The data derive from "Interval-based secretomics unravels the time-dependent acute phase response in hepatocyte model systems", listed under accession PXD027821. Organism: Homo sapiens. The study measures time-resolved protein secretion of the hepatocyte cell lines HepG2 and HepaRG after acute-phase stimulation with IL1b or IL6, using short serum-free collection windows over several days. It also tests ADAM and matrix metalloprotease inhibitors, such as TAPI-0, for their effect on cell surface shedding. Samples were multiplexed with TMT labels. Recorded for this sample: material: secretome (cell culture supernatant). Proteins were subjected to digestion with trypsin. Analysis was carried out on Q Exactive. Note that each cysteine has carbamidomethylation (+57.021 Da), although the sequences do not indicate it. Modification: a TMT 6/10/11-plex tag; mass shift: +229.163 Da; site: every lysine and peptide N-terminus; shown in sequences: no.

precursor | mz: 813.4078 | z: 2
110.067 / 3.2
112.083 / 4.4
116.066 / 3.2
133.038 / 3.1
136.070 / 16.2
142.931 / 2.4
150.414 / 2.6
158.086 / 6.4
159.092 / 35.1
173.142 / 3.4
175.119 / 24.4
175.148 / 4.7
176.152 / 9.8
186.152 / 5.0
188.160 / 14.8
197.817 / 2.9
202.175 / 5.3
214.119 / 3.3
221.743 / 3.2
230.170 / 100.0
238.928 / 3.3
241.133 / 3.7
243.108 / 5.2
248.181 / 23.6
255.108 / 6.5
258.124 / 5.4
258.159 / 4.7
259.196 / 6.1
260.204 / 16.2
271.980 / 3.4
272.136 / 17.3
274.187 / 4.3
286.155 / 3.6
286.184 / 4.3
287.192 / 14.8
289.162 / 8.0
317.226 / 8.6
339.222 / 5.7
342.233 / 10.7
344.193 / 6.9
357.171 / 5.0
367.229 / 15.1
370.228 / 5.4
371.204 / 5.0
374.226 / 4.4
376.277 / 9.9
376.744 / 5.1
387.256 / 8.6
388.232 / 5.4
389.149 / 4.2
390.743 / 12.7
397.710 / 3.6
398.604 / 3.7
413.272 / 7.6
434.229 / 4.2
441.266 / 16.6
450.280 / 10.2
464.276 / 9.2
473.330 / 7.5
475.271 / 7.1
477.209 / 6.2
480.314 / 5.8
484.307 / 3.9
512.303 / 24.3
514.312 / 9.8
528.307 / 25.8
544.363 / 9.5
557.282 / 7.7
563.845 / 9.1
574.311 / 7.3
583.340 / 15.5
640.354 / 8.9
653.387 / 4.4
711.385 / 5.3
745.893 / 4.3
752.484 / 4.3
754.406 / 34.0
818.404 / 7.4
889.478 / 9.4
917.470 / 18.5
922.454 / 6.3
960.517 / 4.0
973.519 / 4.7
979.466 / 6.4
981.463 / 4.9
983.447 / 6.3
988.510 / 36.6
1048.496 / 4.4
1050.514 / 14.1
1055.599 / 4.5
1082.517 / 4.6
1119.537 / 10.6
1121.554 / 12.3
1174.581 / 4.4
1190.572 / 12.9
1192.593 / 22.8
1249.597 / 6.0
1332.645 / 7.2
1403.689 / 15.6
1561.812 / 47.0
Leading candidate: GM(ox)AAAGNYAWVNR - near certain, 99%
PTMs: oxidation on M2
Elemental formula: C68[13C]4H109N20[15N]O20S
Calculated monoisotopic mass: 1624.7983 Da
Mass error: +1.7 ppm
Share of listed intensity explained: 46%
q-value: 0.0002
Protein match: RNA-splicing ligase RtcB homolog (RTCB, Q9Y3I0)
Protein positions: 309-321
Precursor neutral mass: 1624.801 Da
Order not shown by the fragments: none
Ion assignments: 230.17 [cleaved tag], 988.51 [b9-CH4SO], 159.09 [Imm-W], 754.41 [b7-CH4SO], 175.12 [y1], 512.30 [b4-CH4SO], 1192.59 [y11], 917.47 [b8-CH4SO], 272.14 [y2-NH3], 441.27 [b3-CH4SO], 583.34 [b5-CH4SO], 287.19 [b1], 1050.51 [y9], 1121.55 [y10], 289.16 [y2], 557.28 [y4-NH3], 818.40 [b7], 574.31 [y4], 979.47 [y8], 922.45 [y7], 259.20 [a1], 388.23 [y3], 370.23 [b2-CH4SO], 243.11 [internal-AGN], 371.20 [y3-NH3], 981.46 [b8], 1174.58 [b10-CH4SO], 434.23 [b2], 214.12 [internal-AAA]